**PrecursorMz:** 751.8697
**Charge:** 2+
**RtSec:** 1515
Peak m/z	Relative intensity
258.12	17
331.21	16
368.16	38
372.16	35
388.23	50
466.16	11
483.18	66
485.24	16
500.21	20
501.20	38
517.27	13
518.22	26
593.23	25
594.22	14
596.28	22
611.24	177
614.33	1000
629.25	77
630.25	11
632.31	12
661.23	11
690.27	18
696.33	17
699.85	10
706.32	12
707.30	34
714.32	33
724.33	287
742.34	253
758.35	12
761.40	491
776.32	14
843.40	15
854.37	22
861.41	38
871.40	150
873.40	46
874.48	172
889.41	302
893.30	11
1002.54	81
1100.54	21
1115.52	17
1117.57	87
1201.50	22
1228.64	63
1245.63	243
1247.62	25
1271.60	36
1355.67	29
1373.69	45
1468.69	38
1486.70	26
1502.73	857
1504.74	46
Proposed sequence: EQQDQLFPEGVGR
Posterior probability: 0.99
PTMs: none | Chemical formula: C64H99N19O23 | Monoisotopic mass: 1501.7161 Da | Precursor mass error: +5.8 ppm | Share of listed intensity explained: 88% | Backbone bonds with an ion: 11 of 12 | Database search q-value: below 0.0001 | Order not shown by the fragments: G12-R13
Matched peaks: 331.21 -> y3, 368.16 -> b3-H2O, 388.23 -> y4, 483.18 -> b4-H2O, 485.24 -> internal QDQL, 500.21 -> internal QQDQ, 501.20 -> b4, 517.27 -> y5, 611.24 -> b5-H2O, 614.33 -> y6, 629.25 -> b5, 724.33 -> b6-H2O, 742.34 -> b6, 761.40 -> y7, 861.41 -> a7, 871.40 -> b7-H2O, 874.48 -> y8, 889.41 -> b7, 1002.54 -> y9, 1100.54 -> y10-NH3, 1115.52 -> b9, 1117.57 -> y10, 1245.63 -> y11, 1271.60 -> b11, 1355.67 -> y12-H2O, 1373.69 -> y12, 1502.73 -> p

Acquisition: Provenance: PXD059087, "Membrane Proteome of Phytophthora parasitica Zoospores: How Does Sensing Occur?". organism=Phytophthora nicotianae. Conditions of this sample: material: zoospore flagella membrane fraction; time: zoospore stage; medium: V8 liquid medium, then 2% water agar for 7 days, zoospores released in water; extract: membrane-enriched (Mem-PER), SDS-PAGE gel band in-gel tryptic digest. enzyme=trypsin. The instrument was timsTOF Pro.